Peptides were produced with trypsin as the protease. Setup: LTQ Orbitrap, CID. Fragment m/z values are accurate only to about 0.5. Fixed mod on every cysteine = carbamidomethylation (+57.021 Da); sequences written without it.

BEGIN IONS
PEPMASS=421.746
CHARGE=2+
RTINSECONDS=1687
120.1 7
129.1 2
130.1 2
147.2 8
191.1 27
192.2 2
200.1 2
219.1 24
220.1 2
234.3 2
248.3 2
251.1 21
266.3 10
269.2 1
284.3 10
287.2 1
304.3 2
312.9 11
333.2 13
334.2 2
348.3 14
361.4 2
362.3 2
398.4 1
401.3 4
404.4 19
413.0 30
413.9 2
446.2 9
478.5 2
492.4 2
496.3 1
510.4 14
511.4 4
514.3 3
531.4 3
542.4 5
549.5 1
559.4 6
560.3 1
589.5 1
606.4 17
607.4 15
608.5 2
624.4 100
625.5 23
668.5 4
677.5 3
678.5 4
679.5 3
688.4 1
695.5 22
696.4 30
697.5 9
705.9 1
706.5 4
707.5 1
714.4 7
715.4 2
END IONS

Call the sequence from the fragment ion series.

The precursor ion at m/z 421.746 carries charge 2+, so its neutral mass is 841.477 Da.

y series, read from the C-terminus, starting from water plus a proton (19.018):
y1 147.2: +128.2 = K/Q
y2 284.3: +137.1 = H
y4 510.4: +226.1 = a mass that would fit E + P, or L/I + L/I
y5 624.4: +114.0 = N
y6 695.5: +71.1 = A
Last y ion to whole peptide (MH+): 147.0 = F

b series | from N-terminus | start H+ (1.007):
b2 219.1: +218.1 = a mass that would fit A + F, or A + M(+15.99), or M + S
b3 333.2: +114.1 = N
b4 446.2: +113.0 = L/I
b5 559.4: +113.2 = L/I
b6 696.4: +137.0 = H
What remains between the final b ion and the whole peptide (MH+, less water)? 128.1 = K/Q

The spectrum matches FANILHK, whose calculated mass is 841.481 Da. Telling L from I or K from Q takes more than these masses.

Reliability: 99%
Peak labels:
| m/z | ion |
|---|---|
| 147.2 | y1 |
| 284.3 | y2 |
| 510.4 | y4 |
| 624.4 | y5 |
| 312.9 | y5^2+ |
| 695.5 | y6 |
| 348.3 | y6^2+ |
| 219.1 | b2 |
| 333.2 | b3 |
| 446.2 | b4 |
| 559.4 | b5 |
| 696.4 | b6 |
| 130.1 | y1-NH3 |
| 266.3 | y2-H2O |
| 606.4 | y5-H2O |
| 677.5 | y6-H2O |
| 542.4 | b5-NH3 |
| 191.1 | a2 |
| 531.4 | a5 |
| 668.5 | a6 |
| 413.0 | prec-H2O^2+ |
| 511.4 | y4 isotope |
| 560.3 | b5 isotope |
| 625.5 | y5 isotope |
| 697.5 | b6 isotope |